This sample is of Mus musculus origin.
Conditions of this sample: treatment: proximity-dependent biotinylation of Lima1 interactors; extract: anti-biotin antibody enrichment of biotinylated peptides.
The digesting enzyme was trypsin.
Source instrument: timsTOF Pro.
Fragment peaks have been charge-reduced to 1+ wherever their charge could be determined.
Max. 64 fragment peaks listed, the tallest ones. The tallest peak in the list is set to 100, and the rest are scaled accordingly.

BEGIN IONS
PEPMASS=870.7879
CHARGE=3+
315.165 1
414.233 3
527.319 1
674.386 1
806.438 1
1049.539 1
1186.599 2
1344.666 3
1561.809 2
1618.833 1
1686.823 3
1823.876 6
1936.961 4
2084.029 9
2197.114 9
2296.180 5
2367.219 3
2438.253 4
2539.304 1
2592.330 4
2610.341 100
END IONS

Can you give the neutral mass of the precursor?
2609.342 Da [(m/z − 1.00728) × 3].

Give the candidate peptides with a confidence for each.
* ATAAVIFLHGLGDTGHGWAEAFAGIK [high]

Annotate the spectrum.
806.438 (y(8)), 1049.539 (y(10)), 1186.599 (y(11)), 1344.666 (y(13)), 1686.823 (y(17)), 1823.876 (y(18)), 1936.961 (y(19)), 2084.029 (y(20)), 2197.114 (y(21)), 2296.180 (y(22)), 2367.219 (y(23)), 2438.253 (y(24)), 2539.304 (y(25)), 315.165 (b(4)), 414.233 (b(5)), 527.319 (b(6)), 674.386 (b(7)), 1561.809 (b(16)), 1618.833 (b(17)), 2610.341 (parent)

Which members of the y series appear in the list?
y8, y10, y11, y13, y17, y18, y19, y20, y21, y22, y23, y24 and y25.